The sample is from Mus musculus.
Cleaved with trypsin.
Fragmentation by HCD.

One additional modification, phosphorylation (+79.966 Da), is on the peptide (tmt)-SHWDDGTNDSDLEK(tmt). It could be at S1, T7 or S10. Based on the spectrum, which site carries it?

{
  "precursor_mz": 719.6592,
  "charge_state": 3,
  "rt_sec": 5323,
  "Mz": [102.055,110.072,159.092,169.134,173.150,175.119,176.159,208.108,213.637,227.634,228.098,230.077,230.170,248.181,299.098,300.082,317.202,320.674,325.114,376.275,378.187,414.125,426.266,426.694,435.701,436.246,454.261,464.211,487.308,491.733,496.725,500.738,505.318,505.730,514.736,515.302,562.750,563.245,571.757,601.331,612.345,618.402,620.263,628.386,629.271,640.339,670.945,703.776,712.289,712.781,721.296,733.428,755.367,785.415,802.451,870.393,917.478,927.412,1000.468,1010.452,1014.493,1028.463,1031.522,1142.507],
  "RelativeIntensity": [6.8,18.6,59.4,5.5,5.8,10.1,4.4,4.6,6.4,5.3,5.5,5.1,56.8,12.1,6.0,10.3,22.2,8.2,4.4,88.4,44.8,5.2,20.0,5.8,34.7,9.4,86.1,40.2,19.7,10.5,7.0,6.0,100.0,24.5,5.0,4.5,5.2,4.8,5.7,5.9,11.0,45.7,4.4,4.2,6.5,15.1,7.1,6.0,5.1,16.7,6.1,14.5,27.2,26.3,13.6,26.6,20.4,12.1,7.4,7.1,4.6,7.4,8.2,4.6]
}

b8 2+ at 571.757, b9 2+ at 629.271 and b7 at 1028.463 can be matched with the modification on S10, but not with it on T7. A modification at S10 accounts for b4 2+ at 378.187, b2 at 454.261 and b6 2+ at 464.211, whereas one at S1 does not. (tmt)-SHWDDGTNDS(ph)DLEK(tmt), with S10 as the site.

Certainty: 99%
Fragment ions:
102.055 E immonium
110.072 H immonium
159.092 W immonium
227.634 b2 2+
230.077 internal ND
230.170 tag ion
317.202 b1
320.674 b3 2+
376.275 y1
378.187 b4 2+
426.266 a2
426.694 b5-H2O 2+
435.701 b5 2+
436.246 b2-H2O
454.261 b2
464.211 b6 2+
487.308 y2-H2O
505.318 y2
505.730 b7-H2O 2+
514.736 b7 2+
562.750 b8-H2O 2+
563.245 b8-NH3 2+
571.757 b8 2+
612.345 a3
618.402 y3
620.263 b9-H2O 2+
629.271 b9 2+
640.339 b3
721.296 b11-H3PO4 2+
733.428 y4
755.367 b4
802.451 y5-H3PO4
870.393 b5
917.478 y6-H3PO4
927.412 b6
1000.468 a7
1010.452 b7-H2O
1028.463 b7
1031.522 y7-H3PO4
1142.507 b8